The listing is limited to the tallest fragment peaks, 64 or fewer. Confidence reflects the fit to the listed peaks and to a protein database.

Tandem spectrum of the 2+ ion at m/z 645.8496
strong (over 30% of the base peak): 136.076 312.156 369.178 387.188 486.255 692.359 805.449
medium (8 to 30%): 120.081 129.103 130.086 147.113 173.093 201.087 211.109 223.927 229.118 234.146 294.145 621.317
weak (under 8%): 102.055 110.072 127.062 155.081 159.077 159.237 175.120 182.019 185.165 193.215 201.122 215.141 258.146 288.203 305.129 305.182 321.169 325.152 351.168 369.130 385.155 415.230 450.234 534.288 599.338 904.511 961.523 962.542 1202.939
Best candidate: (fo)-VTTGVLASTQASK
Probability: 90%
Modifications: formylation on the N-terminus
Monoisotopic mass: 1289.6827 Da
Share of listed intensity explained: 71%
Bonds covered: 10 of 12
From protein: ABC transporter domain-containing protein (SMACR_05099, A0A8S8ZWU8)
Location: 67-79
Order not shown by the fragments: V1-T2, T9-Q10
Marked peaks: y1-H2O at 129.103, y1-NH3 at 130.086, y1 at 147.113, int. TG at 159.077, a2 at 201.122, b2-H2O at 211.109, b2 at 229.118, y2 at 234.146, int. TGV at 258.146, y3 at 305.182, b3-H2O at 312.156, b4-H2O at 369.178, b4 at 387.188, y4-H2O at 415.230, b5 at 486.255, y5 at 534.288, b6 at 599.338, y6 at 621.317, y7 at 692.359, y8 at 805.449, y9 at 904.511, y10 at 961.523

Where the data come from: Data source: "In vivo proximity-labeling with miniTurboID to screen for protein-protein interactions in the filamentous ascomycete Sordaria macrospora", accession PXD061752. Source species: Sordaria macrospora. Mycelium grown 3 days in BMM, biotin pulse; lysis, Strep-Tactin affinity capture of biotinylated proteins, SDS-PAGE, in-gel trypsin digestion, C18 StageTips; nanoLC C18 on Q Exactive HF, data-dependent top10 HCD; MaxQuant LFQ. The sample: material: mycelium, biotin affinity-enriched proteins; medium: Biomalt maize medium. Enzyme: trypsin. The mass spectrometer used for acquisition was Q Exactive HF. Note that fragments of known charge are reported as if singly charged.